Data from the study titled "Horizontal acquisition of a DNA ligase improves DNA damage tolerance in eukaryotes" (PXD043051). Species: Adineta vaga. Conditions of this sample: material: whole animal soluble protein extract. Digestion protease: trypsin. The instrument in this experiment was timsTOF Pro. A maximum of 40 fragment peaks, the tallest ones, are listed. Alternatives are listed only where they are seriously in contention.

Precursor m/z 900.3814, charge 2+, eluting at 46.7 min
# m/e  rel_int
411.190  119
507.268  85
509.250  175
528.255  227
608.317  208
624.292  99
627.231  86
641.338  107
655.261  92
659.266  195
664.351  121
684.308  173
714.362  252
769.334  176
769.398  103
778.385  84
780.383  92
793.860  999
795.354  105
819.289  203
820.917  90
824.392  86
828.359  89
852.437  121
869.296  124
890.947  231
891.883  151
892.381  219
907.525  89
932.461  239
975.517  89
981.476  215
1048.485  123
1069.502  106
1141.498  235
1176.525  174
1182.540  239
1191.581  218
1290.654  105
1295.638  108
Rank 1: FDC(+57.02)VHC(+57.02)PSLTFC(+57.02)EK, probability 90%
Modified residues: carbamidomethylation on C3, carbamidomethylation on C6 and carbamidomethylation on C12
Formula: C77H114N20O24S3
Explained intensity: 23%
Bonds covered: 4 of 13
Precursor neutral mass: 1798.748 Da
What each peak is:
mz,ion
684.31,y5
981.48,y8
1141.50,y9
769.33,y12^2
659.27,b5
819.29,b6
891.88,prec-NH3^2
892.38,prec-NH3^2 M+1